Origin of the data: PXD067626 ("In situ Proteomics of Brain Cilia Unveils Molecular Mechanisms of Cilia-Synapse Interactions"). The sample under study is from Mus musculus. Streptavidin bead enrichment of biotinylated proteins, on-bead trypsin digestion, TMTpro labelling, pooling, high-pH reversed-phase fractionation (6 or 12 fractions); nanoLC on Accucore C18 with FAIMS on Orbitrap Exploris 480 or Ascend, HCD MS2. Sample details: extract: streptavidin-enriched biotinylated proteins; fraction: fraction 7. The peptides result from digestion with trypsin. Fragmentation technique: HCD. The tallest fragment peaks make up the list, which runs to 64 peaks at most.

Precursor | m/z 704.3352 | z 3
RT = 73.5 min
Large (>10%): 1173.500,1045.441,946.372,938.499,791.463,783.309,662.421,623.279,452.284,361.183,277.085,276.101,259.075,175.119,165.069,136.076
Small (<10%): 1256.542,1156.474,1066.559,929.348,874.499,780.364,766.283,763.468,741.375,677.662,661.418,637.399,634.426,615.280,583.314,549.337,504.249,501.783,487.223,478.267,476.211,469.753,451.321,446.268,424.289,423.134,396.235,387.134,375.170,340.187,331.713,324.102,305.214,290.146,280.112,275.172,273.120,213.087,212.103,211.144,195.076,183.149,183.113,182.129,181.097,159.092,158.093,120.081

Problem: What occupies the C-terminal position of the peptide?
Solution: Arginine, i.e. R.

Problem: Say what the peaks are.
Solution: F immonium at 120.081, Y immonium at 136.076, y1-NH3 at 158.093, y1 at 175.119, y3++ at 181.097, internal PL-CO at 183.149, internal PL at 211.144, internal EM[Oxidation]-H2O at 259.075, y2-NH3 at 273.120, internal M[Oxidation]Q at 276.101, internal EM[Oxidation] at 277.085, y2 at 290.146, whole tag at 305.214, internal YC[Carbamidomethyl] at 324.102, internal PLE at 340.187, y3 at 361.183, internal M[Oxidation]QV at 375.170, internal C[Carbamidomethyl]FD at 423.134, a1 at 424.289, b1 at 452.284, y4 at 476.211, internal PLEM[Oxidation] at 487.223, b2 at 549.337, internal PLEM[Oxidation]Q at 615.280, y5 at 623.279, a3 at 634.426, b3 at 662.421, a4 at 763.468, y6-NH3 at 766.283, y6 at 783.309, b4 at 791.463, b5-CH4SO at 874.499, y7-NH3 at 929.348, b5 at 938.499, y7 at 946.372, y8 at 1045.441, b6 at 1066.559, y9-NH3 at 1156.474, y9 at 1173.500, y10-CH4SO at 1256.542

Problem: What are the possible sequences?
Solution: [TMTpro]-FPLEM[Oxidation]QVYC[Carbamidomethyl]FDADR
Probability: 0.99
Alternatives: none in contention

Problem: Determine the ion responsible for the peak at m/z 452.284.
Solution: m/z 452.284 is due to b1, that is, the first residue (F), charge 1+.

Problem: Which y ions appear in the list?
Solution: y1, y2, y3, y4, y5, y6, y7, y8 and y9.

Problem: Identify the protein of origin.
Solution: Receptor-type tyrosine-protein phosphatase zeta (Ptprz1, B9EKR1), residues 149 to 162.